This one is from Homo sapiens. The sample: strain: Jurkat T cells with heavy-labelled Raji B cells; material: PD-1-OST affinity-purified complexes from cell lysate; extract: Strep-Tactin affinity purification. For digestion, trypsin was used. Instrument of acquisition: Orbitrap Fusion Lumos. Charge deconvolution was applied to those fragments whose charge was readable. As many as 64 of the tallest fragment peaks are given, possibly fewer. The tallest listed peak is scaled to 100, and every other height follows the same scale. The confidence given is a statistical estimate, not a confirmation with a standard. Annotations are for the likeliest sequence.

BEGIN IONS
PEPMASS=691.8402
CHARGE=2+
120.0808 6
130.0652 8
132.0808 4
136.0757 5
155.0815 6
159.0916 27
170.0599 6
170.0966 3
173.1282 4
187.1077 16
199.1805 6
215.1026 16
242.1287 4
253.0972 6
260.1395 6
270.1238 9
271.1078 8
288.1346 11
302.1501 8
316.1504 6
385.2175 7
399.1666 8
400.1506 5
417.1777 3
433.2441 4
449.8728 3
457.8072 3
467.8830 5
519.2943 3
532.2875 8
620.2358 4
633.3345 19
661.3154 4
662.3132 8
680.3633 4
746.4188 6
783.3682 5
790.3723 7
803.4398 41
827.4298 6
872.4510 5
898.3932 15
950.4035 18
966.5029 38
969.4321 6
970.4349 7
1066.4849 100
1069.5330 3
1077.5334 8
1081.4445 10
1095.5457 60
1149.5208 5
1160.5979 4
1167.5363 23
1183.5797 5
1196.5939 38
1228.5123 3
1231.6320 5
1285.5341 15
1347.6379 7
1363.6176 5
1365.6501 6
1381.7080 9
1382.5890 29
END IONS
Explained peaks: 120.0808 is imm. F, 136.0757 is imm. Y, 159.0916 is imm. W, 260.1395 is a2, 270.1238 is b2-H2O, 288.1346 is b2, 385.2175 is y3, 399.1666 is b3-H2O, 417.1777 is b3, 532.2875 is y4, 633.3345 is y5, 746.4188 is y6, 803.4398 is y7, 966.5029 is y8, 1077.5334 is y9-H2O, 1095.5457 is y9, 1196.5939 is y10
Top hit: WTEYGLTFTEK(+8), probability 99%
Modifications: a heavy SILAC label on K11 | Precursor error: +1.0 ppm | Share of listed intensity explained: 41% | Bonds covered: 8 of 10 | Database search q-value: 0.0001 | Protein match: Non-selective voltage-gated ion channel VDAC1 (VDAC1, P21796) | Residues: 64-74 | Measured neutral mass: 1381.666 Da | Order taken from the database: T9-K11